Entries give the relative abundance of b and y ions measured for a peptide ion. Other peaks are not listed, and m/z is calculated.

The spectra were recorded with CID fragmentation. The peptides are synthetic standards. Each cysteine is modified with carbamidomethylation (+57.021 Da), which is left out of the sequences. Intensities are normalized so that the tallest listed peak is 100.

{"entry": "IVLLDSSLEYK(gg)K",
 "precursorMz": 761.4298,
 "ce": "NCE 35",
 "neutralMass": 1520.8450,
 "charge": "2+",
 "data": {"1408.768": [1, "y11"],"1375.747": [11, "b11"],"1309.700": [26, "y10"],"1196.616": [38, "y9"],"1133.609": [6, "b10"],"1083.532": [76, "y8"],"970.546": [11, "b9"],"968.505": [44, "y7"],"881.473": [22, "y6"],"841.503": [5, "b8"],"794.441": [20, "y5"],"728.419": [7, "b7"],"704.888": [21, "y11 2+"],"688.377": [1, "b11 2+"],"681.357": [34, "y4"],"655.354": [100, "y10 2+"],"641.387": [5, "b6"],"598.812": [11, "y9 2+"],"554.355": [11, "b5"],"552.314": [38, "y3"],"542.269": [5, "y8 2+"],"484.756": [1, "y7 2+"],"441.240": [4, "y6 2+"],"439.328": [8, "b4"],"389.251": [12, "y2"],"326.244": [24, "b3"]}}

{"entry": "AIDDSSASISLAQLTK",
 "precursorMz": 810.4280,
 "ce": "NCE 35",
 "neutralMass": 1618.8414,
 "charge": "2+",
 "data": {"1473.743": [6, "b15"],"1435.728": [6, "y14"],"1372.695": [7, "b14"],"1320.701": [4, "y13"],"1259.611": [8, "b13"],"1205.674": [8, "y12"],"1131.553": [10, "b12"],"1118.642": [14, "y11"],"1060.516": [5, "b11"],"1031.609": [21, "y10"],"960.572": [56, "y9"],"947.432": [8, "b10"],"873.540": [30, "y8"],"860.400": [16, "b9"],"760.456": [100, "y7"],"747.316": [12, "b8"],"718.367": [4, "y14 2+"],"673.424": [21, "y6"],"660.284": [13, "b7"],"589.246": [5, "b6"],"560.340": [34, "y5"],"502.214": [6, "b5"],"489.303": [24, "y4"],"415.182": [4, "b4"],"361.245": [10, "y3"],"300.155": [3, "b3"],"248.160": [3, "y2"]}}

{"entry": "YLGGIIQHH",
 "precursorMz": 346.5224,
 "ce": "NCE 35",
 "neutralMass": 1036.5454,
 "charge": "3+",
 "data": {"534.278": [2, "y4"],"504.282": [3, "b5"],"441.745": [1, "b8 2+"],"437.748": [21, "y8 2+"],"421.194": [3, "y3"],"381.206": [100, "y7 2+"],"324.185": [2, "y5 2+"],"277.155": [15, "b2"],"267.643": [3, "y4 2+"],"156.077": [2, "y1"],"147.071": [2, "y2 2+"]}}

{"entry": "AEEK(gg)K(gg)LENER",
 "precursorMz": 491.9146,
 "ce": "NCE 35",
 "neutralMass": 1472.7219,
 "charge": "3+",
 "data": {"927.489": [1, "b6"],"814.405": [5, "b5"],"701.850": [11, "y9 2+"],"660.331": [28, "y5"],"650.312": [3, "b9 2+"],"637.328": [100, "y8 2+"],"585.791": [3, "b8 2+"],"572.267": [30, "b4"],"547.247": [64, "y4"],"528.770": [24, "b7 2+"],"464.248": [42, "b6 2+"],"451.738": [28, "y6 2+"],"418.204": [34, "y3"],"407.706": [27, "b5 2+"],"330.130": [6, "b3"],"304.162": [2, "y2"],"274.127": [1, "y4 2+"],"201.087": [29, "b2"],"175.119": [3, "y1"]}}

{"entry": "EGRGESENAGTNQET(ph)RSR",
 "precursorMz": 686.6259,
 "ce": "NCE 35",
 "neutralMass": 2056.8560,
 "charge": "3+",
 "data": {"1459.604": [18, "b14"],"1202.503": [15, "b12"],"1128.479": [6, "y9"],"1088.460": [3, "b11"],"1071.458": [9, "y8"],"987.413": [12, "b10"],"970.410": [12, "y7"],"964.914": [18, "y17 2+"],"942.379": [15, "b17 2+"],"930.391": [33, "b9"],"898.863": [6, "b16 2+"],"859.354": [30, "b8"],"858.353": [48, "y15 2+"],"856.367": [9, "y6"],"829.842": [6, "y14 2+"],"820.813": [30, "b15 2+"],"765.321": [52, "y13 2+"],"745.311": [70, "b7"],"730.306": [15, "b14 2+"],"728.309": [21, "y5"],"665.785": [39, "b13 2+"],"657.283": [73, "y11 2+"],"616.269": [27, "b6"],"601.755": [6, "b12 2+"],"600.262": [100, "y10 2+"],"564.743": [27, "y9 2+"],"544.734": [9, "b11 2+"],"536.233": [18, "y8 2+"],"529.237": [27, "b5"],"494.210": [15, "b10 2+"],"485.709": [21, "y7 2+"],"465.699": [9, "b9 2+"],"430.181": [18, "b8 2+"],"428.687": [21, "y6 2+"],"418.252": [15, "y3"],"400.194": [6, "b4"],"364.658": [12, "y5 2+"],"343.172": [9, "b3"],"300.137": [6, "y4 2+"],"265.122": [9, "b5 2+"],"262.151": [21, "y2"],"209.630": [39, "y3 2+"]}}

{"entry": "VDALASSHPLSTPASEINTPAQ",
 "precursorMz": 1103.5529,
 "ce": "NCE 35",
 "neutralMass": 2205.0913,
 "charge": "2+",
 "data": {"1891.940": [100, "b19"],"1807.882": [2, "y18"],"1790.892": [26, "b18"],"1736.845": [7, "y17"],"1676.849": [53, "b17"],"1649.813": [3, "y16"],"1563.765": [23, "b16"],"1562.781": [4, "y15"],"1434.722": [11, "b15"],"1425.722": [12, "y14"],"1347.690": [27, "b14"],"1215.585": [9, "y12"],"1179.600": [52, "b12"],"1128.553": [9, "y11"],"1078.553": [18, "b11"],"1030.518": [60, "b21 2+"],"1027.505": [64, "y10"],"996.505": [10, "y20 2+"],"995.000": [5, "b20 2+"],"991.521": [21, "b10"],"960.987": [4, "y19 2+"],"946.473": [56, "b19 2+"],"930.453": [2, "y9"],"904.445": [8, "y18 2+"],"895.950": [9, "b18 2+"],"878.437": [3, "b9"],"868.926": [8, "y17 2+"],"859.416": [11, "y8"],"838.928": [7, "b17 2+"],"825.410": [2, "y16 2+"],"782.386": [8, "b16 2+"],"781.384": [16, "b8"],"772.384": [5, "y7"],"644.325": [2, "b7"],"643.341": [9, "y6"],"530.257": [9, "y5"],"470.261": [2, "b5"],"416.214": [15, "y4"],"315.166": [16, "y3"]}}